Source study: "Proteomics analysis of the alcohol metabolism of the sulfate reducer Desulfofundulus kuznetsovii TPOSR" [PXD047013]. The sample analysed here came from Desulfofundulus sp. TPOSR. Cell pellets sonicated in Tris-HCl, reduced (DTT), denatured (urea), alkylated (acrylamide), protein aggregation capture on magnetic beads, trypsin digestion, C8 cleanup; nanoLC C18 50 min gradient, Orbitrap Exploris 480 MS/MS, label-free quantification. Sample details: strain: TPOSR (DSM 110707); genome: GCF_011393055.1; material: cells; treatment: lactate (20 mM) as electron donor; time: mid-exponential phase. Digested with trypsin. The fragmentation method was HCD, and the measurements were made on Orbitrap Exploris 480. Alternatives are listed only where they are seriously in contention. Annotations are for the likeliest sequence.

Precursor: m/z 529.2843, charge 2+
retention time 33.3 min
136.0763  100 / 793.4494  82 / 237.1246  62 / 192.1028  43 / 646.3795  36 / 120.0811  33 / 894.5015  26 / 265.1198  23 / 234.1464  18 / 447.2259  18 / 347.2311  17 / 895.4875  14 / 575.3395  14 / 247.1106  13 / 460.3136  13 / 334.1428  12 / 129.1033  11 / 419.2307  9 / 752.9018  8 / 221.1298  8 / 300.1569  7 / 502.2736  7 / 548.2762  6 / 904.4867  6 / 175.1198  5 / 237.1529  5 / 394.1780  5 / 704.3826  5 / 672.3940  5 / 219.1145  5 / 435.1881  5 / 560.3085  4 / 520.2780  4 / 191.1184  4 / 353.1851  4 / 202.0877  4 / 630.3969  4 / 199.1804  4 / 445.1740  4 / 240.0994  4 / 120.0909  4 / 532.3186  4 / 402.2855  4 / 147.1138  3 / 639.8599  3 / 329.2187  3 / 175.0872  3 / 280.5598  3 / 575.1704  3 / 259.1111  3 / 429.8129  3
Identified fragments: 136.0763 -> imm(Y), 793.4494 -> y7, 237.1246 -> a2, 646.3795 -> y6, 120.0811 -> imm(F), 894.5015 -> y8, 265.1198 -> b2, 234.1464 -> y2, 447.2259 -> internal FADI, 347.2311 -> y3, 575.3395 -> y5, 247.1106 -> b2-H2O, 460.3136 -> y4, 334.1428 -> internal FAD, 129.1033 -> y1-H2O, 300.1569 -> internal ADI, 394.1780 -> b3-H2O, 219.1145 -> internal FA, 435.1881 -> internal TFAD, 520.2780 -> parent-H2O 2+, 191.1184 -> internal FA-CO, 147.1138 -> y1, 329.2187 -> y3-H2O
Possible sequences:
1) YTFADIISK (prob. 99%)
Mass error: +4.6 ppm
Bonds covered: 8 of 8
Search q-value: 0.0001
Measured neutral mass: 1056.554 Da